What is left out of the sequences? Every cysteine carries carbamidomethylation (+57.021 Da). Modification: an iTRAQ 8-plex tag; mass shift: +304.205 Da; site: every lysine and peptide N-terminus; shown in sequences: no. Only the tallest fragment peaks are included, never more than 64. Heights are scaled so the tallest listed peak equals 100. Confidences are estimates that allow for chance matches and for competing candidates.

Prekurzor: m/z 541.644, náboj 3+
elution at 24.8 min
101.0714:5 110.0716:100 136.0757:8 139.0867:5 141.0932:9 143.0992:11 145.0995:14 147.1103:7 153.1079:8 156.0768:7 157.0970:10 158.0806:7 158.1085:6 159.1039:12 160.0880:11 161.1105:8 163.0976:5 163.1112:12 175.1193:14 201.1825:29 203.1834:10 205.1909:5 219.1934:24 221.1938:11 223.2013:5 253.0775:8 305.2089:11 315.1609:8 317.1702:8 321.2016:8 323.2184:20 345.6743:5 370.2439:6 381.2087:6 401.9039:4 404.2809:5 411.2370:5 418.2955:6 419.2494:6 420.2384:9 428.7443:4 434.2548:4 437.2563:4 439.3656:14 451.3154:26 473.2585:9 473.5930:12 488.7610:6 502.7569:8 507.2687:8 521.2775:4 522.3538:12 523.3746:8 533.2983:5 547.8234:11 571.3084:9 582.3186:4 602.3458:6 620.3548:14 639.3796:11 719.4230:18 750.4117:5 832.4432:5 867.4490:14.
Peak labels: 451.3154 (y1) | 639.3796 (y3) | 602.3458 (y8²⁺) | 420.2384 (b1) | 507.2687 (b2) | 620.3548 (b3) | 719.4230 (b4) | 428.7443 (b5²⁺) | 750.4117 (y4-NH3) | 101.0714 (immonium Q) | 110.0716 (immonium H)
Candidate: N[Deamidated]SIVHQGMK, probability 98%
Theoretical neutral mass: 1621.9071 Da | Matched intensity: 30% | Backbone bonds with an ion: 7 of 8 | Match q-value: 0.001 | Neutral mass: 1621.910 Da | Residues whose order the peaks leave open: G7-M8

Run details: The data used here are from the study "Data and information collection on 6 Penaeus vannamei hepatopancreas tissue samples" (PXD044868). Sample organism: Penaeus vannamei. Experimental condition: material: hepatopancreas; treatment: white spot syndrome virus infection; time: 12 h post infection. enzyme=trypsin. Acquired on Q Exactive HF.